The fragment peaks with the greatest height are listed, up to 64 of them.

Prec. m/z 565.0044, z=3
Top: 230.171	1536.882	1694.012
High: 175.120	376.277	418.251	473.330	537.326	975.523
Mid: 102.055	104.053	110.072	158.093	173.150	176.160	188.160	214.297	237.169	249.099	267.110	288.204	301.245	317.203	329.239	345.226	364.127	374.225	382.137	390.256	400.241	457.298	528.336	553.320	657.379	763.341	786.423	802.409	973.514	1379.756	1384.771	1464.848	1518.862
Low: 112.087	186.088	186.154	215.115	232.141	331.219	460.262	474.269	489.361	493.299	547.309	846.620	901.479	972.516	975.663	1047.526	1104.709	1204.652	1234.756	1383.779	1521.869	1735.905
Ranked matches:
- (tmt)-TEEEEK(tmt)IK(tmt) - 90%
Formula: C66[13C]12H132N13[15N]3O24
Residues the ladder does not order: none
Assigned peaks: immonium E (102.06) | whole tag (230.17) | b1 (331.22) | y1 (376.28) | b2 (460.26) | y2 (489.36) | y3 (846.62) | y4 (975.66) | y5 (1104.71) | b6 (1204.65)

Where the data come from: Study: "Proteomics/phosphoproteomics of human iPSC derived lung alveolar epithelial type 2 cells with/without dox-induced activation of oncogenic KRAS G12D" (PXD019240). The material is from Homo sapiens. The sample: strain: iPSC line with NKX2-1 GFP and SFTPC tdTomato reporters; material: iPSC-derived alveolar epithelial type 2 cells; genotype: doxycycline-inducible KRAS G12D in AAVS1; extract: whole proteome; tmt mix: doxycycline vs vehicle. Digestion protease: trypsin. Data acquired on Q Exactive HF-X. Charge deconvolution was applied to those fragments whose charge was readable.